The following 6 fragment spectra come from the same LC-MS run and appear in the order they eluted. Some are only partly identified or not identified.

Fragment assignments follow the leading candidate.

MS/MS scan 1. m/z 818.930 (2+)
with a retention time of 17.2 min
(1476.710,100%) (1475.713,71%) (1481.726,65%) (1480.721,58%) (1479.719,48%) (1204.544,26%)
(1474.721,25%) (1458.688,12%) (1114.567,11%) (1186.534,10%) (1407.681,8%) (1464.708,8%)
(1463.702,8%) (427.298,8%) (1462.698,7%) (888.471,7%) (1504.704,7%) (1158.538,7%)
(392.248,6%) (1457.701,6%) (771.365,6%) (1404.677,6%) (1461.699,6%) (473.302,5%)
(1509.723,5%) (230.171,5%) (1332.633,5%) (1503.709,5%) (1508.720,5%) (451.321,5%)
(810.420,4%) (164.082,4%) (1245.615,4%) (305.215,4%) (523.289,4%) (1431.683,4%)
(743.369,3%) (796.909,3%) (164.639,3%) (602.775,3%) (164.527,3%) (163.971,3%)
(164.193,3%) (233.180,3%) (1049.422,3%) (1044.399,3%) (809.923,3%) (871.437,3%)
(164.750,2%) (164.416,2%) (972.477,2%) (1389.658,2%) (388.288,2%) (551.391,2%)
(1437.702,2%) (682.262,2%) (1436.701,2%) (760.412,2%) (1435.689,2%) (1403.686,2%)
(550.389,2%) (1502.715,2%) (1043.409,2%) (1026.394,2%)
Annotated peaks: -
Peptide matches: unidentified

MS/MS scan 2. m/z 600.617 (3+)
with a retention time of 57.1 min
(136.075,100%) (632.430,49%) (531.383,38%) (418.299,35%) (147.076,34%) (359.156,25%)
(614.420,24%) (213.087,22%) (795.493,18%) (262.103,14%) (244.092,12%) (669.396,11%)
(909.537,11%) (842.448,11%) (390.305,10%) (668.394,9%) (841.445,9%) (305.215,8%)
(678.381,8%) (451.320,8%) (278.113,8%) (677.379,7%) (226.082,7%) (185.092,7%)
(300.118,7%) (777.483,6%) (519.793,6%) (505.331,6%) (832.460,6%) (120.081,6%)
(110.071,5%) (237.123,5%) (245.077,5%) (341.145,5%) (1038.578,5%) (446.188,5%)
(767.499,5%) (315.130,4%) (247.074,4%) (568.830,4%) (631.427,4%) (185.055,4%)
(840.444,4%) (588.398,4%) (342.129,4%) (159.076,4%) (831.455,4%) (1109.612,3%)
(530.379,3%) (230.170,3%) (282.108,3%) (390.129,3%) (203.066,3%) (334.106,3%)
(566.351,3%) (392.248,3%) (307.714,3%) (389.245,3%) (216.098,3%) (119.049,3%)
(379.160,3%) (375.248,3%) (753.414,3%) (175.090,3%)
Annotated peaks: -
Peptide matches: no confident match

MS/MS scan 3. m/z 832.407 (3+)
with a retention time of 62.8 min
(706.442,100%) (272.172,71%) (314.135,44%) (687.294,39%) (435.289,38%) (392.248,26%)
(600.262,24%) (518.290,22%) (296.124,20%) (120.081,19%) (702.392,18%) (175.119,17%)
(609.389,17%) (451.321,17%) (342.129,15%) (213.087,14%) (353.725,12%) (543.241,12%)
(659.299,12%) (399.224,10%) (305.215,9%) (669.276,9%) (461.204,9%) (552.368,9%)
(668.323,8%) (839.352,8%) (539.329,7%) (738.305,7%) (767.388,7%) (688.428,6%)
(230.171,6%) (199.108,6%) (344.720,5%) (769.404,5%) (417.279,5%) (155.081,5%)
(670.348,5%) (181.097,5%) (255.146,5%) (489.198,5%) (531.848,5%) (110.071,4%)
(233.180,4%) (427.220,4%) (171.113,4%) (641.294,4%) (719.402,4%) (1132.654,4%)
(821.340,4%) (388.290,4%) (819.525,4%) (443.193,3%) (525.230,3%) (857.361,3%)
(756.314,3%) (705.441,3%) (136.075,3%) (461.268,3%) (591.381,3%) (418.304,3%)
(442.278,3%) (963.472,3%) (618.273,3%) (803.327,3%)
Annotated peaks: 120.081 = imm F; 155.081 = PG internal; 171.113 = TP-CO internal; 181.097 = TP-H2O internal; 199.108 = TP internal; 213.087 = PD internal; 296.124 = TPD-H2O internal; 305.215 = tag ion; 314.135 = TPD internal; 342.129 = PDE internal; 344.720 = y4-H2O++; 353.725 = y4++; 392.248 = b1+; 427.220 = PTDI internal; 451.321 = y1+; 461.204 = FPTD internal; 489.198 = PDEF internal; 525.230 = b2-H2O+; 543.241 = b2+; 552.368 = y2+; 591.381 = y3-H2O+; 600.262 = b3+; 609.389 = y3+; 659.299 = a4+; 687.294 = b4+; 688.428 = y4-H2O+; 706.442 = y4+; 756.314 = b5-H2O+; 819.525 = y5+; 857.361 = b6-H2O+; 1132.654 = y8+
Peptide matches:
#1 [TMTpro]-SC[Trioxidation]GSSTPDEFPTDIPGTK[TMTpro] (0.90)
Protein's organism: Homo sapiens

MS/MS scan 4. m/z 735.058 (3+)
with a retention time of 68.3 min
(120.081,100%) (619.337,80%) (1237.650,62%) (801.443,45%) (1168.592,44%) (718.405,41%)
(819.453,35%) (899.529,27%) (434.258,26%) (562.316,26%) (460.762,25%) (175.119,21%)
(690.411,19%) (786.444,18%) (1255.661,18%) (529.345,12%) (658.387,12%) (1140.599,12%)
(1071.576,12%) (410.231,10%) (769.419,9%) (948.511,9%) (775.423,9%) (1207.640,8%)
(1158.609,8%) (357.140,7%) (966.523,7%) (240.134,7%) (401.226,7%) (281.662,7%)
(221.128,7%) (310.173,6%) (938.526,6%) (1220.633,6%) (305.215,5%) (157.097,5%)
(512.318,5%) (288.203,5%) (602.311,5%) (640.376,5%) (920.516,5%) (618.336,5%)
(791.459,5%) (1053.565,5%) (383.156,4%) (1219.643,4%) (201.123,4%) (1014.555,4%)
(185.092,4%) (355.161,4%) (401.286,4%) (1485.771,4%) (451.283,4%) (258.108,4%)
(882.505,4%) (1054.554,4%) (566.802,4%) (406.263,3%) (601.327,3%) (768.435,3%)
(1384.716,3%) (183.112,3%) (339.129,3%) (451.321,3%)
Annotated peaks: -
Peptide matches: unidentified

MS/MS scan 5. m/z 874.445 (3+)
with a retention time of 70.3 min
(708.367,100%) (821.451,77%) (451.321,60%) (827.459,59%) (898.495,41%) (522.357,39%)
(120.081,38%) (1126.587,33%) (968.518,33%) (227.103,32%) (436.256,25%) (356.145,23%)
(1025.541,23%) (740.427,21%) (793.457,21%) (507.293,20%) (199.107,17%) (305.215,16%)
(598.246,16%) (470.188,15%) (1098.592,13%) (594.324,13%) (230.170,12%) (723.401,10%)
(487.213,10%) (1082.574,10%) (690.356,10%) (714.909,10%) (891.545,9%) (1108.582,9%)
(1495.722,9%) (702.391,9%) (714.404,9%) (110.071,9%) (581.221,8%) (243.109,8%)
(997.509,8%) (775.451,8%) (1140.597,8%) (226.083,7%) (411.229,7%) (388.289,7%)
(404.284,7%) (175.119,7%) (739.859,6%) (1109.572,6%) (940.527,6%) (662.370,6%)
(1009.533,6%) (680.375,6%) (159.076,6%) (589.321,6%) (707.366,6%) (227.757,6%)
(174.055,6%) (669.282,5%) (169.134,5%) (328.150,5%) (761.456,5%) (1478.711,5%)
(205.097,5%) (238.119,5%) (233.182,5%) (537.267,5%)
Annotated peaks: 120.081 = imm F; 159.076 = AS internal; 199.107 = TP internal; 205.097 = FG internal; 227.103 = PE internal; 243.109 = NQ internal; 305.215 = tag ion; 328.150 = TPE internal; 356.145 = PEE internal; 436.256 = b1+; 451.321 = y1+; 470.188 = PEEN internal; 507.293 = b2+; 522.357 = y2+; 594.324 = b3+; 598.246 = PEENQ internal; 669.282 = PEENQA internal; 680.375 = a4+; 690.356 = b4-H2O+; 708.367 = b4+; 723.401 = y3-NH3+; 739.859 = y10-NH3++; 740.427 = y3+; 793.457 = a5+; 821.451 = b5+; 827.459 = y4+; 898.495 = y5+; 940.527 = a6+; 968.518 = b6+; 1009.533 = y6-NH3+; 1025.541 = b7+; 1098.592 = a8+; 1108.582 = b8-H2O+; 1109.572 = b8-NH3+; 1126.587 = b8+; 1140.597 = y7+; 1478.711 = y10-NH3+; 1495.722 = y10+
Peptide matches:
#1 [TMTpro]-MASNIFGTPEENQASW[Dioxidation]AK[TMTpro] (0.90)
Protein's organism: Homo sapiens

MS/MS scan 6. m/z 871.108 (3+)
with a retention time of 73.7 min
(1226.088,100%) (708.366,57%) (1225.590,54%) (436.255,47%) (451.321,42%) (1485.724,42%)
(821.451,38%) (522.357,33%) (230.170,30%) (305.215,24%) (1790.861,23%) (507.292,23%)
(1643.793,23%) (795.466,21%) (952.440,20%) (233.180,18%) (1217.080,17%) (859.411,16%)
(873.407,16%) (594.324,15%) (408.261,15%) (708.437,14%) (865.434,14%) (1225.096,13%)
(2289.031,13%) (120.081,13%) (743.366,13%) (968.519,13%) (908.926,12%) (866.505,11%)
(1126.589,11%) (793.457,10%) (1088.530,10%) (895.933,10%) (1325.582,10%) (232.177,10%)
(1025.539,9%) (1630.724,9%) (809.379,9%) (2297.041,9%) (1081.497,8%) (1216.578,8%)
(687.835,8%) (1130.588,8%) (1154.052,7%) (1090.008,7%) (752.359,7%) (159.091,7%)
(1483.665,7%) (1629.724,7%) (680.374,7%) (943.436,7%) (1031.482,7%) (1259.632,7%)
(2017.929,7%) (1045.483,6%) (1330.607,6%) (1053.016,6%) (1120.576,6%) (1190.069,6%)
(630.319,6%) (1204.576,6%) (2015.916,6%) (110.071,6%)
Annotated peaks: 120.081 = imm F; 159.091 = imm W; 305.215 = tag ion; 408.261 = a1+; 436.255 = b1+; 451.321 = y1+; 507.292 = b2+; 522.357 = y2+; 594.324 = b3+; 630.319 = y8++; 680.374 = a4+; 708.366 = b4+; 708.437 = y3+; 743.366 = y10++; 793.457 = a5+; 795.466 = y4+; 821.451 = b5+; 865.434 = precursor-NH3+++; 866.505 = y5+; 895.933 = y13++; 968.519 = b6+; 1025.539 = b7+; 1053.016 = y16++; 1088.530 = y17++; 1126.589 = b8+; 1259.632 = y8+; 1485.724 = y10+; 1643.793 = y12+; 1790.861 = y13+
Peptide matches:
#1 [TMTpro]-MASNIFGTPEENQASWAK[TMTpro], carrying a sodium ion in place of a proton (+21.982 Da) at an undetermined site (0.90)
Protein's organism: Homo sapiens

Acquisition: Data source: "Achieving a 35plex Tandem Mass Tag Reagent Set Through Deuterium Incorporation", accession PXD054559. The sample was sourced from Homo sapiens. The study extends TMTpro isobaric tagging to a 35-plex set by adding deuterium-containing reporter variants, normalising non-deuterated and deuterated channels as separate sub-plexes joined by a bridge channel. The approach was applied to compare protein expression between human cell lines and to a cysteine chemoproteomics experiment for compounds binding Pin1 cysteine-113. Experimental condition: material: cells. Cleaved with trypsin. MS2 fragmentation method: HCD.